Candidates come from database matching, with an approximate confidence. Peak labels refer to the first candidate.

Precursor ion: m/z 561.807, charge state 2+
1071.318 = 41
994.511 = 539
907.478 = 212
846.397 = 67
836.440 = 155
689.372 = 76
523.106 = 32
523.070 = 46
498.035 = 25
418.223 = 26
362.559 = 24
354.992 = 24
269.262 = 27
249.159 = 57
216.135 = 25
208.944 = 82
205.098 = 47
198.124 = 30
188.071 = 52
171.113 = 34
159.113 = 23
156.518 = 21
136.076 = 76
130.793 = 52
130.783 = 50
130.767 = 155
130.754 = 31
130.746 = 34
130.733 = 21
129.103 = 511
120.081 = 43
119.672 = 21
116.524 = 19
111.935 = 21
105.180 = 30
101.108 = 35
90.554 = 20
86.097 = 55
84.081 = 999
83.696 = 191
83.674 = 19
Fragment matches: 84.081 [immonium K-NH3], 101.108 [a1], 120.081 [immonium F], 198.124 [b2-H2O], 205.098 [y1], 216.135 [b2], 689.372 [y5], 836.440 [y6], 907.478 [y7], 994.511 [y8]
Best candidate: KSAFVRTQW, almost certain
Chemical formula: C52H79N15O13 | Theoretical neutral mass: 1121.5982 Da | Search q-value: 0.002 | Organism: Homo sapiens | Order not fixed by the main ion series: V5-Q8

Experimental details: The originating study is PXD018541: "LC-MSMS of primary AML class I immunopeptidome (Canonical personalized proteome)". Species sampled: Homo sapiens. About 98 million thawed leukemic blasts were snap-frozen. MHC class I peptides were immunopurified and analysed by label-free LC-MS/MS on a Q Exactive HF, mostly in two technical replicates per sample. Conditions of this sample: material: leukemic blasts; clinical group: acute myeloid leukemia; extract: MHC class I peptides. Digestion: none; peptides measured without protease treatment. The data come from Q Exactive HF.